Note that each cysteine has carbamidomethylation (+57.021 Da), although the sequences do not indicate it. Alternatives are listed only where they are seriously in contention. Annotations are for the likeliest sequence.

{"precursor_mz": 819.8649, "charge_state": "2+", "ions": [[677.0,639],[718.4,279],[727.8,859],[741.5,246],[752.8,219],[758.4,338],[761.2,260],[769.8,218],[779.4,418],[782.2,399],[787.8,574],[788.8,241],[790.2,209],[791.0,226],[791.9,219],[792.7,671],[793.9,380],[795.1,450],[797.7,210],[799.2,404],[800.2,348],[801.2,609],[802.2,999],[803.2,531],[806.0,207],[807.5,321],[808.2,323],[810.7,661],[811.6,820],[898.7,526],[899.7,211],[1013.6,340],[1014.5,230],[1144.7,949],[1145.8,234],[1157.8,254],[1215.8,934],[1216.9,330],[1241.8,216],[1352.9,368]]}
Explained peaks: 811.6 -> y7, 898.7 -> y8 +S, 1013.6 -> y9 +D, 1144.7 -> y10 +M, 1215.8 -> y11 +A, 1352.9 -> y12 +H, 677.0 -> y12++, 727.8 -> y13++ +T, 741.5 -> b7, 1157.8 -> b11, 899.7 -> y8 isotope, 1014.5 -> y9 isotope, 1145.8 -> y10 isotope, 1216.9 -> y11 isotope
What it could be: {"NATHAMDSTVEGSYR": "99%"}
Modifications: none
Chemical formula: C66H103N21O26S
Theoretical neutral mass: 1637.7104 Da
Mass error: +3.0 ppm
Backbone bonds with an ion: 8 of 14
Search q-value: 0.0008
Species: Selaginella moellendorffii
Observed mass: 1637.715 Da

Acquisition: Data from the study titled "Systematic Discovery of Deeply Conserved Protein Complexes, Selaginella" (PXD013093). Taxonomy: Selaginella moellendorffii. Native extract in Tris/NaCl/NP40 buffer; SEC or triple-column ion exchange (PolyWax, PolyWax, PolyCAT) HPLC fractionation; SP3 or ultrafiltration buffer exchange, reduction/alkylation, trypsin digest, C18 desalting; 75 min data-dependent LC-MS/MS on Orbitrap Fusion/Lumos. Sample details: run type: fraction series; material: green tissue; extract: native protein extract, size exclusion chromatography; fraction: SEC fraction 30. Proteolysis: trypsin. Instrument for these spectra: Orbitrap Fusion Lumos. Expect fragment mass errors of up to 0.5 m/z.